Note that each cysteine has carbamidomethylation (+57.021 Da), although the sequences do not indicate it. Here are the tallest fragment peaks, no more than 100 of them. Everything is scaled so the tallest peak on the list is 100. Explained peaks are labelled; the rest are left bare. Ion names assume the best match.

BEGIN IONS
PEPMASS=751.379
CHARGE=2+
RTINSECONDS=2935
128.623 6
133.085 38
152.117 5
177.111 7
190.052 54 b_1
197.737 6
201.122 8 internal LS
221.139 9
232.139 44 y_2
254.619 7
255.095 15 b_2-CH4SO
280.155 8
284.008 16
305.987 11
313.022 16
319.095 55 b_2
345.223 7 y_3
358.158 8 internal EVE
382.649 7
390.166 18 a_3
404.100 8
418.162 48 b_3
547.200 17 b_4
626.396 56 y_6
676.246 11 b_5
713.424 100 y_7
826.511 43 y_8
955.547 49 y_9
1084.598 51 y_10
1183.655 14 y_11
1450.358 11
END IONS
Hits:
#1 (ac)-M(ox)EVEELSPLALGR | very strong, 99%
Formula: C64H108N16O23S; Monoisotopic mass: 1500.7494 Da; Explained intensity: 80%; Bonds covered: 9 of 12; From protein: M-phase inducer phosphatase 2 (CDC25B, P30305); Precursor neutral mass: 1500.743 Da; Order not fixed by the main ion series: P8-A10, G12-R13

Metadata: Organism(s): Homo sapiens. Enzyme used for proteolysis: trypsin. Peptides were fragmented with HCD.